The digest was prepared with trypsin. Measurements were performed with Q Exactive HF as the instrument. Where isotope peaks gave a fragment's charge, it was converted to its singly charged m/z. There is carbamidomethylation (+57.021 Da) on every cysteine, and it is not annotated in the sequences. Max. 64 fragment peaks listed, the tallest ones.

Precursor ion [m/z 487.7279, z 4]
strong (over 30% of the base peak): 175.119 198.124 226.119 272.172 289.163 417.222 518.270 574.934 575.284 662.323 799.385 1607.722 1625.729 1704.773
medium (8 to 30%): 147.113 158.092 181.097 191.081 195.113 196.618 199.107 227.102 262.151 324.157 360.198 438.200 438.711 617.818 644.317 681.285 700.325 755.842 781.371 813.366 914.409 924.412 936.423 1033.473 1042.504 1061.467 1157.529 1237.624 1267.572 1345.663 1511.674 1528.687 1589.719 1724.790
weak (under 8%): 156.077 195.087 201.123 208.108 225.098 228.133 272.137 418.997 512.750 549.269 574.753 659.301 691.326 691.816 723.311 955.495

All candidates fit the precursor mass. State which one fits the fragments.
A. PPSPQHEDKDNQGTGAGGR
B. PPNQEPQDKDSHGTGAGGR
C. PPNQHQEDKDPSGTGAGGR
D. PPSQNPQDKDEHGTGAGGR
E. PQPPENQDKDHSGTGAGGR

The answer is E. b and y ions that find a matching peak: 8 for A, 13 for B, 9 for C, 7 for D and 17 for E.

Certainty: 0.99
Labelled peaks: y1-NH3 = 158.09, y1 = 175.12, internal-PP = 195.11, a2 = 198.12, internal-PE-CO = 199.11, b2-H2O = 208.11, internal-HS = 225.10, b2 = 226.12, internal-PE = 227.10, y3-NH3 = 272.14, y3 = 289.16, internal-PPE = 324.16, y4 = 360.20, y5 = 417.22, internal-PPEN = 438.20, y11-H2O^2 = 512.75, y6 = 518.27, b5 = 549.27, y17^3 = 574.93, y8-H2O = 644.32, y8 = 662.32, internal-PPENQD = 681.29, y14^2 = 700.33, y15-H2O^2 = 755.84, y9-H2O = 781.37, y9 = 799.39, y16^2 = 813.37, y10 = 914.41, y11 = 1042.50, y12 = 1157.53, y13-H2O = 1267.57, y15 = 1528.69, y16-H2O = 1607.72, y16 = 1625.73, y17-H2O = 1704.77